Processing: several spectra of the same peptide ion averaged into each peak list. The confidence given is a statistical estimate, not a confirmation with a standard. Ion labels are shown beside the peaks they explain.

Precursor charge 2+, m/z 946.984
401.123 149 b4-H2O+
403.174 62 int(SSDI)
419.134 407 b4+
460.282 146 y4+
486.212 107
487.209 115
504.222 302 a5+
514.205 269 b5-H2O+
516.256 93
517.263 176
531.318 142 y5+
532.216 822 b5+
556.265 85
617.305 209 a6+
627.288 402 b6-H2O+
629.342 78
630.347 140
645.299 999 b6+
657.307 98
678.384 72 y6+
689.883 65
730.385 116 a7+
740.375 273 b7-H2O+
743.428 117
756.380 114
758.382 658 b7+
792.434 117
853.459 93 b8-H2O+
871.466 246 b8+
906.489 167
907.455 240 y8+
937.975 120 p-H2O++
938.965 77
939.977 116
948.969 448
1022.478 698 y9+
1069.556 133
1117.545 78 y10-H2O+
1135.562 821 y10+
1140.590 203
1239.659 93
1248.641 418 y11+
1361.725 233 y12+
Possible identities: {"ESSDIIILDDNFASVVR": 0.99}
Formula: C82H133N21O30
Theoretical neutral mass: 1891.9527 Da
Explained intensity: 76%
Residues whose order the peaks leave open: E1-D4, D10-N11, S14-R17

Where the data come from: The sample analysed here came from Zea mays. The experiment used CID for fragmentation.